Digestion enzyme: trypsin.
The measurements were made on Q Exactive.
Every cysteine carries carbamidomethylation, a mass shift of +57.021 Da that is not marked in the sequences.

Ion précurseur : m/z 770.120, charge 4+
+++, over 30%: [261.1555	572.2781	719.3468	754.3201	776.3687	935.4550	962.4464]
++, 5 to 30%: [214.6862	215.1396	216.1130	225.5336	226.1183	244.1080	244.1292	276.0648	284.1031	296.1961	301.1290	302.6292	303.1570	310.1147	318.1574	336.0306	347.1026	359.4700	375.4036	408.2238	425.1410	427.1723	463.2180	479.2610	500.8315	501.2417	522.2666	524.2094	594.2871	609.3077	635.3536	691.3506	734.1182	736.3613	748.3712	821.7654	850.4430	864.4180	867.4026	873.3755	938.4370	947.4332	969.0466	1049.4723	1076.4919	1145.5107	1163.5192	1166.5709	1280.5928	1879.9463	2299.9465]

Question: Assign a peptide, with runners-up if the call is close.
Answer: NRTEAFGWNSIIVDGHDVQALCDAFNK, probability 99%

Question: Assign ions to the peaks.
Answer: 261.16 is y2 | 408.22 is y3 | 479.26 is y4 | 594.29 is y5 | 754.32 is y6 | 867.40 is y7 | 938.44 is y8 | 1280.59 is y11 | 501.24 is b4 | 572.28 is b5 | 719.35 is b6 | 776.37 is b7 | 962.45 is b8 | 1076.49 is b9 | 1163.52 is b10 | 244.13 is y2-NH3 | 1049.47 is y9-NH3 | 1145.51 is b10-H2O | 691.35 is a6 | 748.37 is a7 | 216.11 is int(GW-CO) | 244.11 is int(GW) | 276.06 is int(CD) | 301.13 is int(WN) | 310.11 is int(DGH) | 347.10 is int(CDA) | 425.14 is int(DGHD)

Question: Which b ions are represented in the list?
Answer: b4, b5, b6, b7, b8, b9 and b10.

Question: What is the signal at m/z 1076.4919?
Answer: m/z 1076.4919 represents b9, namely the first 9 residues (NRTEAFGWN), charge 1+.

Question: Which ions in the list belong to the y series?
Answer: y2, y3, y4, y5, y6, y7, y8 and y11.